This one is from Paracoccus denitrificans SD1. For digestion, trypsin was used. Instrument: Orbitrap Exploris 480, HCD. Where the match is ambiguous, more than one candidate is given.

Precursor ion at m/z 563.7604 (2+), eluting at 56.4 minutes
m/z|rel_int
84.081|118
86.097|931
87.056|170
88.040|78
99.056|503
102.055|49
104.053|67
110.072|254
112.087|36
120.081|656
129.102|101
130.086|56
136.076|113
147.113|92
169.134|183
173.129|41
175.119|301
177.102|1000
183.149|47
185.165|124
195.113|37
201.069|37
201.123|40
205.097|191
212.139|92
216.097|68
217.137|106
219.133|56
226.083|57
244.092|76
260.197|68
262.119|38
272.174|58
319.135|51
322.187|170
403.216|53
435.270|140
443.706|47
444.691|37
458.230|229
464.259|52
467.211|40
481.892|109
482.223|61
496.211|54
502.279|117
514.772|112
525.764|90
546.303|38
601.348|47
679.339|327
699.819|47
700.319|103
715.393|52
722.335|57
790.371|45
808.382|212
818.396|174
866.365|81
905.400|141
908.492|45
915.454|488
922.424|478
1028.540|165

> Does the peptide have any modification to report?
No, nothing to report.

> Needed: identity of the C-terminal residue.
The residue is arginine (R).

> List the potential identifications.
GFNEDELFR - 0.99

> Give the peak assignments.
175.119 (y1 +R); 322.187 (y2 +F); 435.270 (y3 +L); 679.339 (y5 +DE); 808.382 (y6 +E); 922.424 (y7 +N); 205.097 (b2 +GF); 546.303 (y4-H2O); 790.371 (y6-H2O); 905.400 (y7-NH3); 177.102 (a2); 216.097 (internal NE-CO); 226.083 (internal NE-H2O); 244.092 (internal NE); 262.119 (internal FN); 86.097 (imm L/I); 87.056 (imm N); 88.040 (imm D); 102.055 (imm E); 112.087 (imm R-NH3); 120.081 (imm F)

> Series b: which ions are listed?
b2.

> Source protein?
GTP 3',8-cyclase (moaA, A1B4A2), residues 178 to 186.

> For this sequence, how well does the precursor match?
The m/z calculates to 563.7618, so the error is -2.5 ppm.